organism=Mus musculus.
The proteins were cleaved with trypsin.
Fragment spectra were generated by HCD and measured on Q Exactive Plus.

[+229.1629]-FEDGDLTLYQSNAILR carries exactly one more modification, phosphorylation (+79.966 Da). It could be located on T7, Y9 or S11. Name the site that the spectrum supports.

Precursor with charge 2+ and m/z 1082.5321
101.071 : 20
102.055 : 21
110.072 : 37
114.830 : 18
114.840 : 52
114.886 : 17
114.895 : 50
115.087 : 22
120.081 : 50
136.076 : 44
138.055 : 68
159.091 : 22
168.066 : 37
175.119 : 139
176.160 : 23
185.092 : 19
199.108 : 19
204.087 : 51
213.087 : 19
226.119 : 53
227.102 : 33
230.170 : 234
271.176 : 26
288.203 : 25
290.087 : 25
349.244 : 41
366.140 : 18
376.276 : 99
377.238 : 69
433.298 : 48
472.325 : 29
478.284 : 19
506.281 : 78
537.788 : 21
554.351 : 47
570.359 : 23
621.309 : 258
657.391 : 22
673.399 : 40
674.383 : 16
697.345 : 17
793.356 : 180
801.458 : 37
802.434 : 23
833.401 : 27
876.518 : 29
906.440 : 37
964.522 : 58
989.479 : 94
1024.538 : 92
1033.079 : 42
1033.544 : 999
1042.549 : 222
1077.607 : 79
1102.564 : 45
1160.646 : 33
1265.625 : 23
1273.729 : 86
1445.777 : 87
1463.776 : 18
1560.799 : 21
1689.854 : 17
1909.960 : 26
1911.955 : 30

The peptide is [+229.1629]-FEDGDLT[+79.9663]LYQSNAILR, with the modification on T7. Take y8 at 964.522 and y9 at 1077.607: this evidence fits T7 and not Y9. It is T7, and not S11, that fits y6 at 673.399, y8 at 964.522 and y9 at 1077.607.

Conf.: near certain, 99%
Peak annotations: 175.119 [y1], 288.203 [y2], 472.325 [y4], 673.399 [y6], 801.458 [y7], 964.522 [y8], 1077.607 [y9], 377.238 [b1], 506.281 [b2], 621.309 [b3], 793.356 [b5], 906.440 [b6], 271.176 [y2-17], 1160.646 [y10-98], 1273.729 [y11-98], 1445.777 [y13-98], 1560.799 [y14-98], 1689.854 [y15-98], 989.479 [b7-98], 1102.564 [b8-98], 1265.625 [b9-98], 349.244 [a1], 478.284 [a2], 1033.544 [p-98(2+)], 101.071 [Imm-Q], 102.055 [Imm-E], 120.081 [Imm-F], 136.076 [Imm-Y], 230.170 [cleaved tag]